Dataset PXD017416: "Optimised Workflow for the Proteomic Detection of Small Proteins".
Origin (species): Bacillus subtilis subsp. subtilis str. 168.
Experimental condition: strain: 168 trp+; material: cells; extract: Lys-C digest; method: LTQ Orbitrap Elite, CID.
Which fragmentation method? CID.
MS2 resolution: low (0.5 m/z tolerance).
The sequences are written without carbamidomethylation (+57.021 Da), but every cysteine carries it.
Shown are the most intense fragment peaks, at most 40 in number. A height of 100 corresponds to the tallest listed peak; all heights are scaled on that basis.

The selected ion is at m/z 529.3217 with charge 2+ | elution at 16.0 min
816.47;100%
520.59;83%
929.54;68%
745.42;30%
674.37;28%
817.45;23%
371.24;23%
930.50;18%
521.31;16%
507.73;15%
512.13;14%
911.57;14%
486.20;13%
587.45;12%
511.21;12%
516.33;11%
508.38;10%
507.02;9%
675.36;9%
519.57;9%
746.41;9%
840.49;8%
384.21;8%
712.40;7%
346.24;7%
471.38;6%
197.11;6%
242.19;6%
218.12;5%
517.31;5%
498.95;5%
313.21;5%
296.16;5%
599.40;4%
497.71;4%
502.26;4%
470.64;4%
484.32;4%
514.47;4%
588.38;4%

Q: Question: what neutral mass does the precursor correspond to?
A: 1056.629 Da, obtained as 2 × (m/z − 1.00728).

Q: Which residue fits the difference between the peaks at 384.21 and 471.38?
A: The gap comes to 87.17. The residue that fits is serine (S), residue mass 87.03.

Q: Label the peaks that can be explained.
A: 218.12 y2 | 346.24 y4 | 516.33 y6 | 587.45 y7 | 674.37 y8 | 745.42 y9 | 816.47 y10 | 929.54 y11 | 242.19 b2 | 313.21 b3 | 384.21 b4 | 471.38 b5 | 599.40 b7 | 712.40 b8 | 840.49 b10 | 911.57 b11 | 296.16 b3-NH3 | 520.59 parent-H2O++ | 588.38 y7 isotope | 675.36 y8 isotope | 746.41 y9 isotope | 817.45 y10 isotope | 930.50 y11 isotope

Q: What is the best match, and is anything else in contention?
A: KLAASAGIGAAK, high, 99%

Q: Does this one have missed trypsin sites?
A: 1, located after K1.

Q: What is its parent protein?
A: Sporulation-control protein spo0M (spo0M, P71088), residues 6 to 17.

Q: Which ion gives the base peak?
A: m/z 816.47, ion y10, the last 10 residues (AASAGIGAAK), charge 1+.